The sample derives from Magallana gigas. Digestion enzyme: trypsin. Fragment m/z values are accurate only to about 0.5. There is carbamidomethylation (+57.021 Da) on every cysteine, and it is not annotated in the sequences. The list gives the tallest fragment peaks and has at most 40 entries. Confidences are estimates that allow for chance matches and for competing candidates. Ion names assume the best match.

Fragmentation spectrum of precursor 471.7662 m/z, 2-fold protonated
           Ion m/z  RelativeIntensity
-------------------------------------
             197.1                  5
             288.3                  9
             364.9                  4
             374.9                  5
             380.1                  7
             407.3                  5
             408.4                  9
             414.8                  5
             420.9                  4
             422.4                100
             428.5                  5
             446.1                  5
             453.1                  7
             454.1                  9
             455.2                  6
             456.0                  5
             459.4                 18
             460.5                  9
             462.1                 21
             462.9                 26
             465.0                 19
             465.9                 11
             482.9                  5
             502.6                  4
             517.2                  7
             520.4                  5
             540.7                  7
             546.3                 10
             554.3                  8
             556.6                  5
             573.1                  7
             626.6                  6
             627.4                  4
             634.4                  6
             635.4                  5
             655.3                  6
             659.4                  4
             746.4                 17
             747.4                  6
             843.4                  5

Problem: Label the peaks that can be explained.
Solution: 197.1 = b2; 288.3 = y2; 422.4 = y7(2+); 462.9 = parent-H2O(2+); 546.3 = y4; 655.3 = b6; 659.4 = y5; 746.4 = y6; 747.4 = y6 13C; 843.4 = y7

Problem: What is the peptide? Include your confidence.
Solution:
1. VPSLEEIR	99%

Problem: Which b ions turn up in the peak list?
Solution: b2 and b6.

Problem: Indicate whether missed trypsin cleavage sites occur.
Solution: No missed cleavages.

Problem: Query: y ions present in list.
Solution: y2, y4, y5, y6 and y7.